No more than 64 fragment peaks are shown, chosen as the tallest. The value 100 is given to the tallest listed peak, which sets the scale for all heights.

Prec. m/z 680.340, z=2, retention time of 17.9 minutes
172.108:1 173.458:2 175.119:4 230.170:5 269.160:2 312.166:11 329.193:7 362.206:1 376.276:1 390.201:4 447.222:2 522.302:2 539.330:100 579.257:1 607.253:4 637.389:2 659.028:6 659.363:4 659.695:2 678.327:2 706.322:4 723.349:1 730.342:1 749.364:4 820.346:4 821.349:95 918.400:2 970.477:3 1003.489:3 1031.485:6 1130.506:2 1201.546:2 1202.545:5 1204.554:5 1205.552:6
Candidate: [+229.1629]-C[+57.0215]GC[+57.0215]VDPLPGR (secure)
Molecular formula: C53[13C]4H95N16[15N]O17S2
Intensity explained: 84%
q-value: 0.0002
Source protein: Sperm microtubule inner protein 6 (SPMIP6, Q8NCR6)
Taxon: Homo sapiens
Order not fixed by the main ion series: P8-G9
Assigned peaks:
| m/z | ion |
|---|---|
| 539.33 | y5 |
| 821.35 | b5 |
| 312.17 | y3-17 |
| 329.19 | y3 |
| 1031.49 | b7 |
| 230.17 | cleaved tag |
| 175.12 | y1 |
| 607.25 | b3 |
| 390.20 | b1 |
| 706.32 | b4 |
| 1003.49 | a7 |
| 970.48 | y9 |
| 918.40 | b6 |
| 678.33 | a4 |
| 522.30 | y5-17 |
| 447.22 | b2 |
| 362.21 | a1 |
| 579.26 | a3 |

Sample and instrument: Origin (species): Homo sapiens. Conditions of this sample: material: sperm from semen; clinical group: normal. The enzyme used for digestion was trypsin. Instrument: Orbitrap Fusion (fragmentation by HCD).